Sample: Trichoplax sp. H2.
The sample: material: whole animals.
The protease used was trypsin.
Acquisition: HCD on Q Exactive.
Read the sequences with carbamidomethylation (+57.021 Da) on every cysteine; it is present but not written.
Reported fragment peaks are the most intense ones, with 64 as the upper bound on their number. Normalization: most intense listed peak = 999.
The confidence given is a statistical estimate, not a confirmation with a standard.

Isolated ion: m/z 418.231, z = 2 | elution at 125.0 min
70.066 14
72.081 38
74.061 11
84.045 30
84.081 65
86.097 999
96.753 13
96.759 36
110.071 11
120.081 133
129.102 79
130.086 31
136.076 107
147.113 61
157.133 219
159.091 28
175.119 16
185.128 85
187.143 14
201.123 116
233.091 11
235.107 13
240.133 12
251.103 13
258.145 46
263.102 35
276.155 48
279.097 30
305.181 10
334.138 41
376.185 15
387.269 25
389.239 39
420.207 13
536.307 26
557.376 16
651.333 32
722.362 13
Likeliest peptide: LADFIEK (99%)
Elemental formula: C39H62N8O12
Theoretical neutral mass: 834.4487 Da
Matched intensity: 78%
Backbone bonds with an ion: 5 of 6
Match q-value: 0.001
Neutral mass: 834.447 Da
Fragment ions: immonium L/I at 86.097; a2 at 157.133; immonium F at 120.081; b2 at 185.128; y1-H2O at 129.102; immonium K-NH3 at 84.081; y1 at 147.113; y2 at 276.155; y2-H2O at 258.145; internal-ADF at 334.138; y3 at 389.239; internal-DF at 263.102; y5 at 651.333; y1-NH3 at 130.086; immonium E-H2O at 84.045; y4 at 536.307; internal-DFI at 376.185; internal-DF-CO at 235.107